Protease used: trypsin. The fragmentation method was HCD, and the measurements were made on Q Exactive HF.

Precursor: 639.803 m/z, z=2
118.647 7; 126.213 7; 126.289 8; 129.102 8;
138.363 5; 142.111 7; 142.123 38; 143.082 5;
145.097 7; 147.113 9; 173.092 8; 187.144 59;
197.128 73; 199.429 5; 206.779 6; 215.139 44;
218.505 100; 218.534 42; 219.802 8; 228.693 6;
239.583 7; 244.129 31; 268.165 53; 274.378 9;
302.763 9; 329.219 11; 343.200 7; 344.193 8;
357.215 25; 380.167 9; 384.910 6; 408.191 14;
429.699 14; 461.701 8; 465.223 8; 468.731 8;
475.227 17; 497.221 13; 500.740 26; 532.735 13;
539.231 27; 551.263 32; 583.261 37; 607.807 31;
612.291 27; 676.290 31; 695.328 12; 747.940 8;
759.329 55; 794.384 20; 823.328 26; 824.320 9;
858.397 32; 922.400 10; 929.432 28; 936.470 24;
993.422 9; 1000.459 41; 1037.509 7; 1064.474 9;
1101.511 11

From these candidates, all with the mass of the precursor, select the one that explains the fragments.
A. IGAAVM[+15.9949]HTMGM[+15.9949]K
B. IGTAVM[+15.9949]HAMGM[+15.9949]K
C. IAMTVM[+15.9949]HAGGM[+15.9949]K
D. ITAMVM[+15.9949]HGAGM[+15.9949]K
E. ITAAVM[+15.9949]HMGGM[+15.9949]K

Answer: E

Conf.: 98%
Assignments:
- y1-H2O, 129.102
- y1, 147.113
- a2, 187.144
- b2-H2O, 197.128
- b2, 215.139
- int. TAA, 244.129
- b3-H2O, 268.165
- a4, 329.219
- int. TAAV, 343.200
- y4-CH4SO, 344.193
- b4, 357.215
- y4, 408.191
- y8-CH4SO²⁺, 429.699
- y8²⁺, 461.701
- y9-CH4SO²⁺, 465.223
- y9²⁺, 497.221
- y10-CH4SO²⁺, 500.740
- y10²⁺, 532.735
- y5, 539.231
- y11-CH4SO²⁺, 551.263
- y11²⁺, 583.261
- precursor-CH4SO²⁺, 607.807
- y6-CH4SO, 612.291
- y6, 676.290
- y7-CH4SO, 759.329
- y7, 823.328
- y8-CH4SO, 858.397
- y8, 922.400
- y9-CH4SO, 929.432
- y9, 993.422
- y10, 1064.474
- y11-CH4SO, 1101.511